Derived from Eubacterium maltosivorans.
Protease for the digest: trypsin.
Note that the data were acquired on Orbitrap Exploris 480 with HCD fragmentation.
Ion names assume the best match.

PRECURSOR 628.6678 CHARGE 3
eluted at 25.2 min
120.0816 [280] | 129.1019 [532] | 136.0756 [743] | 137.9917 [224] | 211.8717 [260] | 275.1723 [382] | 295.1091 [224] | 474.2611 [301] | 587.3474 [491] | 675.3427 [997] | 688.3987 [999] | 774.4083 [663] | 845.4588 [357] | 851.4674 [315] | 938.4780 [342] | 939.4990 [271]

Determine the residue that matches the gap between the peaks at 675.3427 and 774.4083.
Gap 99.0656: valine (V), residue mass 99.0684.

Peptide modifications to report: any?
Modifications to report: none.

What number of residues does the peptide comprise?
19 residues.

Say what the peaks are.
275.1723 (y3+ +GAK), 474.2611 (y5+ +AQ), 587.3474 (y6+ +L), 688.3987 (y7+ +T), 851.4674 (y8+ +Y), 938.4780 (y9+ +S), 675.3427 (b7+), 774.4083 (b8+ +V), 845.4588 (b9+ +A), 129.1019 (y1-H2O+), 120.0816 (immonium F), 136.0756 (immonium Y)

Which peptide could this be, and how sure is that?
KFGGADVVATSYTLAQGAK
Est. probability: 0.99

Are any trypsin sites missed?
The missed-cleavage count is 1, with no cut after K1.

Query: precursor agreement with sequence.
Calculation gives m/z 628.6669, hence an error of +1.4 ppm.

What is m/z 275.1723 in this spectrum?
The peak at m/z 275.1723 comes from y3+, that is, the last 3 residues (GAK), charge 1+.